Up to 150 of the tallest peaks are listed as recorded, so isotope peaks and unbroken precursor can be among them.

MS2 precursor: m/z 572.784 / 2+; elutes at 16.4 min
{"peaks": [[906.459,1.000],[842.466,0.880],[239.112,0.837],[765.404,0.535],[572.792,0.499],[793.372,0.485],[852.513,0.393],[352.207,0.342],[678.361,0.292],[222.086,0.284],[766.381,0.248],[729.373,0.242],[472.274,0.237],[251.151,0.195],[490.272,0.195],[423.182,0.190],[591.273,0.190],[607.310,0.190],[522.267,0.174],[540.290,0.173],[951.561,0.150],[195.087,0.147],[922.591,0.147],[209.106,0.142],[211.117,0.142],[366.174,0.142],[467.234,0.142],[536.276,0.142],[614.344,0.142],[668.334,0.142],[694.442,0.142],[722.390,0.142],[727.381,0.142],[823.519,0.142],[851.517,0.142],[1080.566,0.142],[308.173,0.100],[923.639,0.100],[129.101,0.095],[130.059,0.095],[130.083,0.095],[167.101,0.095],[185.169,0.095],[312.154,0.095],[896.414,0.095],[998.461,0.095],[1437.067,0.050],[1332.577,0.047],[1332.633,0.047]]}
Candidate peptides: {"THLDAALM[Oxidation]EK": 0.99}
PTMs: oxidation on M8
Backbone bonds with an ion: 8 of 9
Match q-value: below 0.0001
Precursor neutral mass: 1143.553 Da
Residues whose order the peaks leave open: M8-E9
Annotation: 129.101 = y1-H2O, 211.117 = a2, 239.112 = b2, 366.174 = int. HLD, 467.234 = b4, 472.274 = y4-CH4SO, 522.267 = y9++, 536.276 = y4, 607.310 = y5, 678.361 = y6, 722.390 = b7, 729.373 = y7-CH4SO, 793.372 = y7, 842.466 = y8-CH4SO, 906.459 = y8, 998.461 = b9

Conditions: Species of origin: Cyprinus carpio. Recorded for this sample: material: skin mucus; treatment: Ichthyophthirius multifiliis exposure by cohabitation; time: 1 day post-exposure; group: exposed 1 day. Digestion: trypsin. Instrument of acquisition: TripleTOF 5600.